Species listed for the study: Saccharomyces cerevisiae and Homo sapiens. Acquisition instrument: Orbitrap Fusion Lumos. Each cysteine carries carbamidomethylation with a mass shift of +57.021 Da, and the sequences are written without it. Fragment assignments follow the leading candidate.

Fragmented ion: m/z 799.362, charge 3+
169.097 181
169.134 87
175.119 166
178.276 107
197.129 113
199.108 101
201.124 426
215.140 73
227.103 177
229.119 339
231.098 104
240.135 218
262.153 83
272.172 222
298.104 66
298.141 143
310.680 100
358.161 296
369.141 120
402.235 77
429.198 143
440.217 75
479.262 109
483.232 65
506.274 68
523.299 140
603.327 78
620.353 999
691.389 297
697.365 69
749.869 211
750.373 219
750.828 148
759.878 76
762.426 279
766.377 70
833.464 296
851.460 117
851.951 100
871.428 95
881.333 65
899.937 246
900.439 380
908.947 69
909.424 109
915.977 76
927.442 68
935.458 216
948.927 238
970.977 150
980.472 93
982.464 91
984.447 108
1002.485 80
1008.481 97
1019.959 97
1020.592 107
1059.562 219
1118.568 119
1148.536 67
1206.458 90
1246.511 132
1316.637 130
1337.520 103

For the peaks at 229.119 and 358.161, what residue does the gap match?
The match is glutamate (E): gap 129.042, residue mass 129.043.

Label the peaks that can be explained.
175.12 is y1; 272.17 is y2; 523.30 is y5; 262.15 is y5 2+; 620.35 is y6; 310.68 is y6 2+; 691.39 is y7; 762.43 is y8; 833.46 is y9; 1059.56 is y11; 1316.64 is y13; 948.93 is y18 2+; 984.45 is y19 2+; 1019.96 is y20 2+; 229.12 is b2; 358.16 is b3; 429.20 is b4; 1337.52 is b12; 506.27 is y5-NH3; 603.33 is y6-NH3; 871.43 is y17-H3PO4 2+; 899.94 is y18-H3PO4 2+; 935.46 is y19-H3PO4 2+; 970.98 is y20-H3PO4 2+; 982.46 is b10-H3PO4; 201.12 is a2; 169.10 is int(AP); 199.11 is int(PE-CO); 227.10 is int(PE); 240.14 is int(AAP); 298.14 is int(PEA); 440.22 is int(PEAAA); 900.44 is y18-H3PO4 2+ isotope

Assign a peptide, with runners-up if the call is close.
  DLEAAGAERS[+79.9663]PCPEAAAPPPGPR (99%)

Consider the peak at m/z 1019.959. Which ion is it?
The ion y20 2+ accounts for m/z 1019.959: the last 20 residues (AAGAERSPCPEAAAPPPGPR), charge 2+.

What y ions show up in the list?
y1, y2, y5, y6, y7, y8, y9, y11, y13, y18, y19 and y20.